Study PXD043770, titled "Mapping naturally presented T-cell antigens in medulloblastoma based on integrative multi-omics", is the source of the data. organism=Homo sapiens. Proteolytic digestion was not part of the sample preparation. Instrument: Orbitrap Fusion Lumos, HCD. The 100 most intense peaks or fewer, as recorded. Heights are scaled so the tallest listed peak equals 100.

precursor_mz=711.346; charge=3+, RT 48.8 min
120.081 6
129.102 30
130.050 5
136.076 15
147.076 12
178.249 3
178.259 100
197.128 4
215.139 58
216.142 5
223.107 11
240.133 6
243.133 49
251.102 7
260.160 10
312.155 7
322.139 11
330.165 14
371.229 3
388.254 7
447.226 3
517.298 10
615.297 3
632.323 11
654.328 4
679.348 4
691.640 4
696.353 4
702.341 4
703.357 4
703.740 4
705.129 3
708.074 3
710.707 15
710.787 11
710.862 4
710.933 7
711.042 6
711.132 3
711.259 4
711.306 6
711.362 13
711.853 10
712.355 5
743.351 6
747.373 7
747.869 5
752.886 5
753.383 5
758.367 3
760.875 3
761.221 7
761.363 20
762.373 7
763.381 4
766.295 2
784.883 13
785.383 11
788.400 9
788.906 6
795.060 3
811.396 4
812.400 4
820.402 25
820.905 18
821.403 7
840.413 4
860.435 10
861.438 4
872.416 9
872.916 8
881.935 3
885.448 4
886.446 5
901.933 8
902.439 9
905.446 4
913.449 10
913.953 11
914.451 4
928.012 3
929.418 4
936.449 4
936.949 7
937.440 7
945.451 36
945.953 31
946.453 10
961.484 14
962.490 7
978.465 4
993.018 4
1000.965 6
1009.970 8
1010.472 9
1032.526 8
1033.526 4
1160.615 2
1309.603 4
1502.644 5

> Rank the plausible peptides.
LESYAFNM[Oxidation]KATVEDEKLQ
Conf.: 99%

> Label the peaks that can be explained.
120.081 (immonium F), 130.050 (y1-NH3), 136.076 (immonium Y), 147.076 (y1), 215.139 (a2), 216.142 (a2 iso1), 223.107 (int SY-CO), 243.133 (b2), 251.102 (int SY), 260.160 (y2), 312.155 (b3-H2O), 322.139 (int SYA), 330.165 (b3), 371.229 (y3-NH3), 388.254 (y3), 517.298 (y4), 615.297 (y5-NH3), 632.323 (y5), 654.328 (y11²⁺), 702.341 (y12-H2O²⁺), 743.351 (y6-H2O), 752.886 (y13-CH4SO²⁺), 753.383 (y13-CH4SO²⁺ iso1), 761.363 (y6), 762.373 (y6 iso1), 763.381 (y6 iso2), 784.883 (y13²⁺), 785.383 (y13²⁺ iso1), 788.400 (y14-CH4SO²⁺), 788.906 (y14-CH4SO²⁺ iso1), 811.396 (y14-H2O²⁺), 820.402 (y14²⁺), 820.905 (y14²⁺ iso1), 821.403 (y14²⁺ iso2), 860.435 (y7), 861.438 (y7 iso1), 901.933 (y15²⁺), 902.439 (y15²⁺ iso1), 913.449 (y16-CH4SO²⁺), 913.953 (y16-CH4SO²⁺ iso1), 914.451 (y16-CH4SO²⁺ iso2), 936.449 (y16-H2O²⁺), 936.949 (y16-H2O²⁺ iso1), 945.451 (y16²⁺), 945.953 (y16²⁺ iso1), 946.453 (y16²⁺ iso2), 961.484 (y8), 962.490 (y8 iso1), 1000.965 (y17-H2O²⁺), 1009.970 (y17²⁺), 1010.472 (y17²⁺ iso1), 1032.526 (y9), 1033.526 (y9 iso1), 1160.615 (y10)

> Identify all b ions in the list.
b2 and b3.

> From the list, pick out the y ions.
y1, y2, y3, y4, y5, y6, y7, y8, y9, y10, y11, y13, y14, y15, y16 and y17.

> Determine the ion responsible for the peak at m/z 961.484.
At m/z 961.484 the ion is y8, which denotes the last 8 residues (TVEDEKLQ), charge 1+.